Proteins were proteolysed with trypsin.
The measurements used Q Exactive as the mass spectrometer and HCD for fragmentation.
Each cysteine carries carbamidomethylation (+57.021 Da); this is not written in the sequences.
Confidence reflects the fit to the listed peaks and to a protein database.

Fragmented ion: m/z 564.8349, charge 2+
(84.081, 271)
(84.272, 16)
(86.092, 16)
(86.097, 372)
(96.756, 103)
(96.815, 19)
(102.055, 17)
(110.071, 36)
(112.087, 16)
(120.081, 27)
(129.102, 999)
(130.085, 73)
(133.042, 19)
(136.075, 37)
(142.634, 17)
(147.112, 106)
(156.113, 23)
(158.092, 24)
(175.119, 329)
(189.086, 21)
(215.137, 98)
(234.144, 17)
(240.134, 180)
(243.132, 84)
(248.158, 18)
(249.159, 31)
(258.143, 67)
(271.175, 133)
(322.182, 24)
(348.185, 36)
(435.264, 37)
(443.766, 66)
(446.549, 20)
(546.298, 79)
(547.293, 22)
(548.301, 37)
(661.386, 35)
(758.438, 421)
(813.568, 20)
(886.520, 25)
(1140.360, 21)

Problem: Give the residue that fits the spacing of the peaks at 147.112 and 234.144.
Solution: The step is 87.032; serine (S) has residue mass 87.032 and matches it.

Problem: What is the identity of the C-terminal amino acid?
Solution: Lysine, written K.

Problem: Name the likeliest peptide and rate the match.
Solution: IEKPLSINSK
Posterior probability: 99%

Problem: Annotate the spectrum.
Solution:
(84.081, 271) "imm(K-NH3)"
(84.272, 16) "unknown"
(86.092, 16) "unknown"
(86.097, 372) "imm(L/I)"
(96.756, 103) "unknown"
(96.815, 19) "unknown"
(102.055, 17) "imm(E)"
(110.071, 36) "unknown"
(112.087, 16) "unknown"
(120.081, 27) "unknown"
(129.102, 999) "y1-H2O"
(130.085, 73) "y1-NH3"
(133.042, 19) "unknown"
(136.075, 37) "unknown"
(142.634, 17) "unknown"
(147.112, 106) "y1"
(156.113, 23) "unknown"
(158.092, 24) "unknown"
(175.119, 329) "unknown"
(189.086, 21) "unknown"
(215.137, 98) "a2"
(234.144, 17) "y2"
(240.134, 180) "unknown"
(243.132, 84) "b2"
(248.158, 18) "unknown"
(249.159, 31) "unknown"
(258.143, 67) "unknown"
(271.175, 133) "unknown"
(322.182, 24) "unknown"
(348.185, 36) "y3"
(435.264, 37) "unknown"
(443.766, 66) "y8(2+)"
(446.549, 20) "unknown"
(546.298, 79) "unknown"
(547.293, 22) "unknown"
(548.301, 37) "y5"
(661.386, 35) "y6"
(758.438, 421) "y7"
(813.568, 20) "unknown"
(886.520, 25) "y8"
(1140.360, 21) "unknown"